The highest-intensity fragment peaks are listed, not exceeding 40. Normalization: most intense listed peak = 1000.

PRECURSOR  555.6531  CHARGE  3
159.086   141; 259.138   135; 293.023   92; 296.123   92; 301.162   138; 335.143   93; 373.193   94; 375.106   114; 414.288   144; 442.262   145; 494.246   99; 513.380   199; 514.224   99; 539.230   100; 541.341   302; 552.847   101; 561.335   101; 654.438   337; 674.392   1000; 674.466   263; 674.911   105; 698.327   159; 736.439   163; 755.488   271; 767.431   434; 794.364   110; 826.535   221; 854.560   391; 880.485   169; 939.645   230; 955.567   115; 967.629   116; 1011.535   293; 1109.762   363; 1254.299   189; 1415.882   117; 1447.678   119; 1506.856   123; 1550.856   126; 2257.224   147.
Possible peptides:
1) RVVSVLTVLHQDWL [secure, 99%]
Modifications: none; Chemical formula: C77H125N21O20; Intensity explained: 52%; Cleavages seen: 9 of 13; Precursor neutral mass: 1663.937 Da; Residues whose order the peaks leave open: R1-S4, Q11-D12
Assignments: b12++ (674.392), b13++ (767.431), b8 (854.560), b6 (654.438), b5 (541.341), y8 (1011.535), b7 (755.488), a9 (939.645), y5 (698.327), b4 (442.262), a4 (414.288), b9 (967.629), y6-NH3 (794.364), b10++ (552.847)

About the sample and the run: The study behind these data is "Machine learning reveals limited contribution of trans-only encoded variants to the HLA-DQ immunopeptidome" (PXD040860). The sample under study is from Homo sapiens. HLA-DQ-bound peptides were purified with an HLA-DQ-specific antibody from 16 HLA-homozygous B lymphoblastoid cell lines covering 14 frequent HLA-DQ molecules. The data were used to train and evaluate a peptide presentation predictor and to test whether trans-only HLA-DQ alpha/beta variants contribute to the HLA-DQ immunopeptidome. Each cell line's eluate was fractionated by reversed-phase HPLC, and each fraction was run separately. No digest: the peptides were measured without adding a protease. The experiment used TripleTOF 5600 as its mass spectrometer.